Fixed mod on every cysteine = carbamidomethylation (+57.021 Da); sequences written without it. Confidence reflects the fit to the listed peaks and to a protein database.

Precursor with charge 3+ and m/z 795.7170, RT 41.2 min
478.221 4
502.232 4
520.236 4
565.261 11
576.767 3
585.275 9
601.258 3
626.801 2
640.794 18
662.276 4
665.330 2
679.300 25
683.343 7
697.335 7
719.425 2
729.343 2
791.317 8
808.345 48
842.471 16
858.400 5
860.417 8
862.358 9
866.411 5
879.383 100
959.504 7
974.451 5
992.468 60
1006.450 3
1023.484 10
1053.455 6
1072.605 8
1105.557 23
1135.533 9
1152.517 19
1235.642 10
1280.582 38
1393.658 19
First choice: LNDEEKFFEQLLAENSESSR (very high, 99%)
PTMs: none; Molecular formula: C102H157N27O39; Monoisotopic mass: 2384.1132 Da; Error: +6.7 ppm; Bond coverage: 11 of 19; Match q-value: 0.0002; Observed mass: 2384.129 Da; Order not shown by the fragments: L1-E5, E17-R20
What each peak is: 478.221 (y4); 565.261 (y5); 679.300 (y6); 808.345 (y7); 879.383 (y8); 992.468 (y9); 1105.557 (y10); 601.258 (b5); 729.343 (b6); 1023.484 (b8); 1152.517 (b9); 576.767 (b9++); 1280.582 (b10); 640.794 (b10++); 1393.658 (b11); 697.335 (b11++); 662.276 (y6-NH3); 791.317 (y7-NH3); 862.358 (y8-NH3); 974.451 (y9-H2O); 858.400 (b7-H2O); 1006.450 (b8-NH3)

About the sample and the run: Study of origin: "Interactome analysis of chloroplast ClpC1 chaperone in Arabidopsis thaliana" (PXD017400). Species: Arabidopsis thaliana. Conditions of this sample: material: rosette leaf, StrepTactin affinity eluate. enzyme=trypsin. Spectrometer: Q Exactive.